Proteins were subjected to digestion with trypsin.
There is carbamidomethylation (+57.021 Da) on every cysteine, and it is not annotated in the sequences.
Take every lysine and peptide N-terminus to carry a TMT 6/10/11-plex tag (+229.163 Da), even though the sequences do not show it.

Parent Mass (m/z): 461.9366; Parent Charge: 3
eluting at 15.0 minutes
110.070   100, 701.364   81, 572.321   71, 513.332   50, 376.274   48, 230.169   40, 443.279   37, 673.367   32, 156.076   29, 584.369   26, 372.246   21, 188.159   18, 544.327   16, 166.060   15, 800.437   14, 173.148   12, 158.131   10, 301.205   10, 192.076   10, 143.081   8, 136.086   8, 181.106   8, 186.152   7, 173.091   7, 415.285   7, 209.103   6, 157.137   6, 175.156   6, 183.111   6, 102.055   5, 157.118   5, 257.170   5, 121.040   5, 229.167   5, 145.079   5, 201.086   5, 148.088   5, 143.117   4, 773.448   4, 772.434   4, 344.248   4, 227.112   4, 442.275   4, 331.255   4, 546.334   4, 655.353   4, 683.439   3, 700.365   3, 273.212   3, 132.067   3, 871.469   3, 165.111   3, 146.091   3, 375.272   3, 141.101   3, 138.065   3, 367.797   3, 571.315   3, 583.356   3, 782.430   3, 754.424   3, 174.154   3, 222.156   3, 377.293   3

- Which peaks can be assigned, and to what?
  {"y1 +K": 376.274, "y2 +H": 513.332, "y2(2+)": 257.170, "y3 +A": 584.369, "y4 +V": 683.439, "b1 +A": 301.205, "b2 +A": 372.246, "b3 +A": 443.279, "b4 +E": 572.321, "b5 +E": 701.364, "b6 +V": 800.437, "b7 +A": 871.469, "a1": 273.212, "a2": 344.248, "a3": 415.285, "a4": 544.327, "a5": 673.367, "a6": 772.434, "int(AA)": 143.081, "int(AE-CO)": 173.091, "int(AH-CO)": 181.106, "int(AE)": 201.086, "int(AH)": 209.103, "Imm-E": 102.055, "Imm-H": 110.070, "tag ion": 230.169}

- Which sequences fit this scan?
  AAAEEVAHK
P(correct): 99%

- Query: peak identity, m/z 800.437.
  The identity of the m/z 800.437 peak is b6: the first 6 residues (AAAEEV), charge 1+.

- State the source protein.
  3-oxoacyl-[acyl-carrier-protein] reductase (HaLaN_12876, A0A699Z1P2, Haematococcus lacustris), residues 87 to 95; it is shared, with other genes numbering 1.

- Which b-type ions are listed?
  b1, b2, b3, b4, b5, b6 and b7.

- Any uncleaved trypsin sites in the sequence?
  No missed cleavages.